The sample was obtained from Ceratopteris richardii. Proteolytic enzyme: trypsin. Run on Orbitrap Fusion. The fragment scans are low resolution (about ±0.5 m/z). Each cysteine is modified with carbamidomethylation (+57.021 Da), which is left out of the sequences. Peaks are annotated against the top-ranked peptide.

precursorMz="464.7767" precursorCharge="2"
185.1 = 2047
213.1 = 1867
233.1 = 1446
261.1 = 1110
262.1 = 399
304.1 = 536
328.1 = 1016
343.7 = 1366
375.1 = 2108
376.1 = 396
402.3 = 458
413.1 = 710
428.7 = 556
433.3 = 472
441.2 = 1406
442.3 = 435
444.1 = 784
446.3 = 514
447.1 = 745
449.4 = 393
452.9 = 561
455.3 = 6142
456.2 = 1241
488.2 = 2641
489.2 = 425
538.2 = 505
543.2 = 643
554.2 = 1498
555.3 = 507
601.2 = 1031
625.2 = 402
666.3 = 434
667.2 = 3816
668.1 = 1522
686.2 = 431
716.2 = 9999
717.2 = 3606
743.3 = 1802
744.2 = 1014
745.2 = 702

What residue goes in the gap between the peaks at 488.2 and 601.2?
That is a gap of 113.0, so it matches leucine or isoleucine (L/I) (residue mass 113.1).

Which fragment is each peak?
185.1 (a2); 213.1 (b2); 304.1 (y2); 328.1 (b3); 375.1 (y3); 376.1 (y3 M+1); 441.2 (b4); 442.3 (b4 M+1); 455.3 (precursor-H2O 2+); 488.2 (y4); 489.2 (y4 M+1); 554.2 (b5); 555.3 (b5 M+1); 601.2 (y5); 625.2 (b6); 716.2 (y6); 717.2 (y6 M+1)

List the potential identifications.
LVDILAER, 0.99

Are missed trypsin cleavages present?
Missed cleavages: none.

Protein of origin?
Adenylosuccinate synthetase, chloroplastic (PURA, A0A8T2QQL3), residues 92 to 99.